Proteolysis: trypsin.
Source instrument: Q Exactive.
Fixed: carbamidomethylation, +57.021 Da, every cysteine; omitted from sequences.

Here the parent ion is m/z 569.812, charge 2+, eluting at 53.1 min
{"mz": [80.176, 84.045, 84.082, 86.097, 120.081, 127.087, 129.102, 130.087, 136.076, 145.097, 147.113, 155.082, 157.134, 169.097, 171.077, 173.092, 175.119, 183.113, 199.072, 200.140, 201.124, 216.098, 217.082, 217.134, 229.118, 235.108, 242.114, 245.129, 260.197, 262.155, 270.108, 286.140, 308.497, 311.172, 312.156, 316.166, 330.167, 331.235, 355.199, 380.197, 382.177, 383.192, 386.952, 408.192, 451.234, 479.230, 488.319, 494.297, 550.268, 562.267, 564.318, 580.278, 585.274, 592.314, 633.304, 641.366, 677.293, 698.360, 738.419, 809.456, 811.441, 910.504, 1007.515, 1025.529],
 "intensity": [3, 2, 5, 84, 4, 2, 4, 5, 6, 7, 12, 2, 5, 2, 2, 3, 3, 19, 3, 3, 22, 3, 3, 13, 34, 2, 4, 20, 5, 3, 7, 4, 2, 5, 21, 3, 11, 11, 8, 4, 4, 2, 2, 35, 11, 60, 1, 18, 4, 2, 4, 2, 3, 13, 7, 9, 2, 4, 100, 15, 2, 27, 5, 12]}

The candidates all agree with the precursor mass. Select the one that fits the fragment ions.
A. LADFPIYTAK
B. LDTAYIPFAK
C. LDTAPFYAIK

LDTAPFYAIK, listed as C.

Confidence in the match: 99%
Fragment assignments:
y1 147.113
y2 260.197
y3 331.235
y4 494.297
y5 641.366
y6 738.419
y7 809.456
y8 910.504
y9 1025.529
b2 229.118
b3 330.167
y1-H2O 129.102
y1-NH3 130.087
y9-H2O 1007.515
b3-H2O 312.156
b4-H2O 383.192
a2 201.124
internal TA-CO 145.097
internal TA-H2O 155.082
internal AP 169.097
internal TA 173.092
internal DT-H2O 199.072
internal DT 217.082
internal PF-CO 217.134
internal YA 235.108
internal PF 245.129
internal APF 316.166
internal FYA 382.177
internal PFY 408.192
internal APFY 479.230
internal PFYAI 592.314
imm(K-NH3) 84.082
imm(L/I) 86.097
imm(F) 120.081
imm(Y) 136.076